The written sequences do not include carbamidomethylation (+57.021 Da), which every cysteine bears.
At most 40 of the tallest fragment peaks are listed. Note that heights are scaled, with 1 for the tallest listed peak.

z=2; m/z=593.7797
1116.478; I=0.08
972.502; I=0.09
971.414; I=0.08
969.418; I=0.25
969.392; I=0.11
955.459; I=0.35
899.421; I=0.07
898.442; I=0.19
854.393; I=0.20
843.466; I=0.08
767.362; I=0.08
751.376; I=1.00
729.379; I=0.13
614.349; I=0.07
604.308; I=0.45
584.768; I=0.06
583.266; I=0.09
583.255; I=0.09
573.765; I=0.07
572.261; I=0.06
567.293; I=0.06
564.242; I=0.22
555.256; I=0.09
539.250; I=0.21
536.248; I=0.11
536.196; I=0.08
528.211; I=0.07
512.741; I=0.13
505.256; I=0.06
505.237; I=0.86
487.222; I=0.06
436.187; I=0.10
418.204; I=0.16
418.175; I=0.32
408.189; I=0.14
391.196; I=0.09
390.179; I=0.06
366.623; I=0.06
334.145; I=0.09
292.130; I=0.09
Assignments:
- int(SGF), 292.130
- int(FVSG), 391.196
- a5, 408.189
- b5-H2O, 418.175
- y4, 418.204
- b5, 436.187
- y5-H2O, 487.222
- y5, 505.237
- y10-H2O^2+, 512.741
- a6, 555.256
- b6, 583.255
- parent-H2O^2+, 584.768
- y6, 604.308
- y7, 751.376
- y8, 898.442
- y9, 955.459
Top candidate: SGSGFFVSGGER
Confidence: almost certain
Also possible: none found
Elemental formula: C51H75N15O18 | Mass error: +2.9 ppm | Bond coverage: 6 of 11 | Protein: Glyoxalase family protein (BruAb2_0270, Q579I0) | Protein positions: 36-47 | Organism: Brucella abortus
Probable second peptide in the scan: AFDSDLGGYDK [z=2] - b5 536.196, y5 539.250, y7 767.362, y8 854.393, y9 969.418

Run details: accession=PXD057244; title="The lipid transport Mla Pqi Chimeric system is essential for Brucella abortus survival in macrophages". The origin of the sample is Brucella abortus. The study characterises Mpc, a lipid transport complex with homology to the Mla and Pqi systems, in Brucella abortus, looking at its roles in envelope stress tolerance, macrophage survival and outer membrane vesicle lipid composition. This proteomics dataset is a Strep-tag pull-down of MpcA from a strain carrying chromosomal MpcA-StrepTag, used to identify its interaction partners. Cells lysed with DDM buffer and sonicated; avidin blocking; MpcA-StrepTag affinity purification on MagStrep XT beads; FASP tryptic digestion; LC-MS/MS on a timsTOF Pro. Recorded for this sample: material: cell lysate; extract: Strep-tag affinity pull-down of MpcA (MagStrep XT beads). The proteins had been digested by trypsin. The instrument in this experiment was timsTOF Pro.